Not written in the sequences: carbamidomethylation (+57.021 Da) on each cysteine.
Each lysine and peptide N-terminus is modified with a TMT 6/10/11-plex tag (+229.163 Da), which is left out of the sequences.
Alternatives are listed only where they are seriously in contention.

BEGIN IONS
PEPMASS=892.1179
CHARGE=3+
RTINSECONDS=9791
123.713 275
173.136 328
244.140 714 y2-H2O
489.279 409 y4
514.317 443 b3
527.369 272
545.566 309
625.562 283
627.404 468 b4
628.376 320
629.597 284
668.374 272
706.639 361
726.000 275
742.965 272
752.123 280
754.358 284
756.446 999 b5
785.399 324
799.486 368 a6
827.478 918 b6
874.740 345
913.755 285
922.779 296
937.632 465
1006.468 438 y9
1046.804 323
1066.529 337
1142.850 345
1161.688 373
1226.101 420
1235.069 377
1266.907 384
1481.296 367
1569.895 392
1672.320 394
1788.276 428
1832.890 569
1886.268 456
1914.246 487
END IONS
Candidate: VANLEALSENPDVSDSLSDVQSR
Posterior probability: 90%
Runners-up: n/a
Monoisotopic mass: 2673.3296 Da
Error: +0.8 ppm
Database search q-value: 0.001
From protein: Nesprin-1 (MGAL_10B088968, A0A8B6F2T3)
Species: Mytilus galloprovincialis
Measured neutral mass: 2673.332 Da

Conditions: The sample was taken from Mytilus galloprovincialis. Recorded for this sample: run type: fraction series; material: gills; mixed conditions: control, solvent control (acetone) and TDCPP 10 µg/L at 7 and 28 days; extract: high pH reversed-phase peptide fraction; fraction: fraction 2. The peptides come from proteins digested with trypsin. Recorded on LTQ Orbitrap Elite.